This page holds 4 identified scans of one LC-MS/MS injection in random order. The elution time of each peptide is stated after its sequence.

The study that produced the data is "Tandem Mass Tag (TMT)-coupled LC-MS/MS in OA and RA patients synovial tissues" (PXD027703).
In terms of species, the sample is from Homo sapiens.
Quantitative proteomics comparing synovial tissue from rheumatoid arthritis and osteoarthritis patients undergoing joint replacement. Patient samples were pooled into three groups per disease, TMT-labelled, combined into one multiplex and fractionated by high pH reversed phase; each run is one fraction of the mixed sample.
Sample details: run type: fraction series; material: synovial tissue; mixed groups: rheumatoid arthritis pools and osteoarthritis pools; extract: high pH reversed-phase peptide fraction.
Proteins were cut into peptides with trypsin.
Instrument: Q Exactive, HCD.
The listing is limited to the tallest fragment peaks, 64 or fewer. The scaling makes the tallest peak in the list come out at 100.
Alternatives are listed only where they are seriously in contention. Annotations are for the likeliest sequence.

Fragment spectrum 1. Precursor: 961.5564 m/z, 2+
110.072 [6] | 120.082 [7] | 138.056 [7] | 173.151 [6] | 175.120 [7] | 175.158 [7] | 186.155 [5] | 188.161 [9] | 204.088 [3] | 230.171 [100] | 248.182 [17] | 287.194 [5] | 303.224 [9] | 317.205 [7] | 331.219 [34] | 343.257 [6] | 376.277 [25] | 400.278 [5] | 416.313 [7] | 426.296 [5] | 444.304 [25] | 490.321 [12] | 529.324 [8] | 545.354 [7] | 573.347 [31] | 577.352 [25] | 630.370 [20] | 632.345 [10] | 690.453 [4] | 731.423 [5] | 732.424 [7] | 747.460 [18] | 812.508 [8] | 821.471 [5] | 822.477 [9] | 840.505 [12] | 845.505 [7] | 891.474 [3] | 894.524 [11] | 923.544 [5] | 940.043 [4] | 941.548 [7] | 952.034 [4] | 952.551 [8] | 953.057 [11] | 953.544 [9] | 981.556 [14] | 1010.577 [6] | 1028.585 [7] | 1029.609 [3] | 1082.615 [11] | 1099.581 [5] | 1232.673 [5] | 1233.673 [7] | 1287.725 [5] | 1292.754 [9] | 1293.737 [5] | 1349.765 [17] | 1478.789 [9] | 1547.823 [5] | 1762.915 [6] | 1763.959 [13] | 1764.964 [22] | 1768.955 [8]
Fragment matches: F immonium = 120.082 | whole tag = 230.171 | a1 = 303.224 | b1 = 331.219 | y1 = 376.277 | a2 = 416.313 | b2-H2O = 426.296 | b2 = 444.304 | y2 = 490.321 | a3 = 545.354 | b3 = 573.347 | y3 = 577.352 | b4 = 630.370 | y5 = 747.460 | a6 = 812.508 | b6 = 840.505 | y6 = 894.524 | b7-H2O = 923.544 | b7 = 941.548 | precursor-H2O++ = 952.551 | precursor-H2O++ isotope = 953.057 | y7 = 981.556 | b8-H2O = 1010.577 | b8 = 1028.585 | y8 = 1082.615 | b10 = 1232.673 | b10 isotope = 1233.673 | y10 = 1292.754 | y11 = 1349.765
Possible peptides: {"(tmt)-TIEGPLTSFGLSNK(tmt)": 0.99}
RT: 43.3 min

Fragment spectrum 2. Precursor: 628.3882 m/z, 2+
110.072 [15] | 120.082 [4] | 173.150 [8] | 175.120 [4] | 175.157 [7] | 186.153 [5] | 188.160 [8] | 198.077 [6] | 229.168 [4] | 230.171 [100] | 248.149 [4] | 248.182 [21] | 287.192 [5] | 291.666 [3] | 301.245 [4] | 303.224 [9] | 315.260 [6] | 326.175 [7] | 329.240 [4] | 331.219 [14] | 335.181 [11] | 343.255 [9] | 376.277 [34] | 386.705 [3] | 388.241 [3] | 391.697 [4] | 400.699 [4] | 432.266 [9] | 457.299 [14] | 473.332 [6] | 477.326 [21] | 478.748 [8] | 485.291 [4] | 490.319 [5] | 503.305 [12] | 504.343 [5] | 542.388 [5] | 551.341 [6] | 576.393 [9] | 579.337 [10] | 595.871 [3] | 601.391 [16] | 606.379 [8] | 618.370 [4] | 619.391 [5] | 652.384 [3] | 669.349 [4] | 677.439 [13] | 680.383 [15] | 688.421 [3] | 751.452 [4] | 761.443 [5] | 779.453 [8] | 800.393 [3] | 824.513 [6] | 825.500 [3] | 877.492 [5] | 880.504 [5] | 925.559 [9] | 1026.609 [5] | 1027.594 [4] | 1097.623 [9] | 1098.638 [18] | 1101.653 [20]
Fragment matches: F immonium = 120.082 | whole tag = 230.171 | a1 = 303.224 | b1 = 331.219 | y1 = 376.277 | b2 = 432.266 | y2 = 477.326 | a3 = 551.341 | y3 = 576.393 | b3 = 579.337 | y4 = 677.439 | b4 = 680.383 | b5-H2O = 761.443 | b5 = 779.453 | y5 = 824.513 | b6 = 880.504 | y6 = 925.559
Possible peptides: {"(tmt)-TTFTVTK(tmt)": 0.99}
RT: 26.7 min

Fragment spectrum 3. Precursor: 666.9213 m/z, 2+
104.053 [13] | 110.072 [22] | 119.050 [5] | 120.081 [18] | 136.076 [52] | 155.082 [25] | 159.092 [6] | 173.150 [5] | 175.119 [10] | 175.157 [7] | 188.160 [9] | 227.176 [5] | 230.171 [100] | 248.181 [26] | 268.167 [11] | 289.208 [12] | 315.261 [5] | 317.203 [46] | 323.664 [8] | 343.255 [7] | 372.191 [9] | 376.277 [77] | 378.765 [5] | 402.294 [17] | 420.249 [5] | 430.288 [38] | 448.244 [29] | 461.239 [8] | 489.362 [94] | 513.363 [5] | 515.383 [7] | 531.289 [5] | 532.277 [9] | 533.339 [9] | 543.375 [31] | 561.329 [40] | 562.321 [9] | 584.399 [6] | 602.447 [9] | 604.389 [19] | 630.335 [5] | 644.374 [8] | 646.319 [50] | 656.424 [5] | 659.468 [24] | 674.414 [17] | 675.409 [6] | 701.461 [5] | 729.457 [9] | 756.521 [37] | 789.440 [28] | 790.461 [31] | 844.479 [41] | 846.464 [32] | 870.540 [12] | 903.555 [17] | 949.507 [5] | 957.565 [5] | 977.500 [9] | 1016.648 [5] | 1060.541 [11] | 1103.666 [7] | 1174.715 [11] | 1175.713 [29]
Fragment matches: W immonium = 159.092 | whole tag = 230.171 | a1 = 289.208 | b1 = 317.203 | y1 = 376.277 | a2 = 402.294 | b2 = 430.288 | y2 = 489.362 | a3 = 515.383 | b3 = 543.375 | y3 = 604.389 | a4 = 701.461 | b4 = 729.457 | b5 = 844.479 | y5 = 903.555 | b6 = 957.565
Possible peptides: {"(tmt)-SILWDLK(tmt)": 0.99}
RT: 46.3 min

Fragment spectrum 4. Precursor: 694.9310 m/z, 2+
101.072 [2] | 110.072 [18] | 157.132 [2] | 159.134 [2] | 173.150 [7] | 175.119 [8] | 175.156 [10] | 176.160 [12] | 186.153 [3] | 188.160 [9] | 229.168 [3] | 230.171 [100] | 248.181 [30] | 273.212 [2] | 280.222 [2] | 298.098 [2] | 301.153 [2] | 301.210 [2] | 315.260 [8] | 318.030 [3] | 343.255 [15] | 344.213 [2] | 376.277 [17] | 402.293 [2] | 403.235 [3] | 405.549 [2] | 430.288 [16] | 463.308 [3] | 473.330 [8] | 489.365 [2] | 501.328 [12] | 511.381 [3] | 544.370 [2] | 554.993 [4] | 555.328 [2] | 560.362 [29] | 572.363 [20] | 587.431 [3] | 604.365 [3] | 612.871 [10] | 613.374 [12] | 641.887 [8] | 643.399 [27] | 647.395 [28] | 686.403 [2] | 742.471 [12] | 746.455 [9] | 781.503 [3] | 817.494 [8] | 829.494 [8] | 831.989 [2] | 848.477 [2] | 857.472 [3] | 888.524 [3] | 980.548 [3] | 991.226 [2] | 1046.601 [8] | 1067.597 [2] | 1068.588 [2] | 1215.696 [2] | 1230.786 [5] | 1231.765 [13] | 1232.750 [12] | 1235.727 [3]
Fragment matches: whole tag = 230.171 | internal-SAAA = 301.153 | a1 = 315.260 | b1 = 343.255 | y1 = 376.277 | a2 = 402.293 | b2 = 430.288 | y2 = 463.308 | a3 = 473.330 | b3 = 501.328 | a4 = 544.370 | y3 = 560.362 | b4 = 572.363 | b5 = 643.399 | y4 = 647.395 | b6 = 742.471 | y5 = 746.455 | y6 = 817.494 | b7 = 829.494 | y7 = 888.524 | y9 = 1046.601
Possible peptides: {"(tmt)-LSAAAVSPSK(tmt)": 0.99}
RT: 24.6 min